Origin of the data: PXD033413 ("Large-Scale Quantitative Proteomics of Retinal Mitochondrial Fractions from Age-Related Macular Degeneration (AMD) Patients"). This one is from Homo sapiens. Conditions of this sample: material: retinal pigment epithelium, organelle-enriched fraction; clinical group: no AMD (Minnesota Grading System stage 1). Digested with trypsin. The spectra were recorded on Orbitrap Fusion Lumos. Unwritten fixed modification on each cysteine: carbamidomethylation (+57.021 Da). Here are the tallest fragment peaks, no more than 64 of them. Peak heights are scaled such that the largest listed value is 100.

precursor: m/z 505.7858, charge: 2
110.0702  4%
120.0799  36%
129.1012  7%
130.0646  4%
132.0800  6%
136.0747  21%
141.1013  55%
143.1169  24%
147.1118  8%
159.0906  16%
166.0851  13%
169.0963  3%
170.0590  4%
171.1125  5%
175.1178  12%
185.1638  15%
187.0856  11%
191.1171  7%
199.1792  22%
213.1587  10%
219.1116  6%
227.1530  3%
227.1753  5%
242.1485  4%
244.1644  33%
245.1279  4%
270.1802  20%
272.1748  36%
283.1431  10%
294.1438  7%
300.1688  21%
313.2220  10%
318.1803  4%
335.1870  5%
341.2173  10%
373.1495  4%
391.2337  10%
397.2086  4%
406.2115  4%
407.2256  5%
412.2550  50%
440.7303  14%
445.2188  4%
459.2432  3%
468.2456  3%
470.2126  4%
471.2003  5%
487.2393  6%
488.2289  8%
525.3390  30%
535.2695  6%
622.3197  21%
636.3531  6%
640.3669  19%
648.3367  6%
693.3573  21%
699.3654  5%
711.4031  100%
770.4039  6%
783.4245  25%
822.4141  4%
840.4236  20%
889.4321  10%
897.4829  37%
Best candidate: IWADIPAPK
How sure: 99%
PTMs: none; Chemical formula: C49H75N11O12; Calculated monoisotopic mass: 1009.5597 Da; Error: -2.6 ppm; Explained intensity: 49%; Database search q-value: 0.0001; Protein match: Alpha-aminoadipic semialdehyde dehydrogenase (ALDH7A1, P49419); Protein positions: 101-109; Protein's organism: Homo sapiens; Observed mass: 1009.557 Da; Order not shown by the fragments: P6-A7
Fragment assignments: 711.4031 -> y7, 141.1013 -> internal PA-28, 412.2550 -> y4, 897.4829 -> y8, 272.1748 -> a2, 244.1644 -> y2, 525.3390 -> y5, 300.1688 -> b2, 640.3669 -> y6, 159.0906 -> imm W, 440.7303 -> y8-17^2+, 147.1118 -> y1, 129.1012 -> y1-18, 373.1495 -> internal WAD, 397.2086 -> internal ADIP, 169.0963 -> internal PA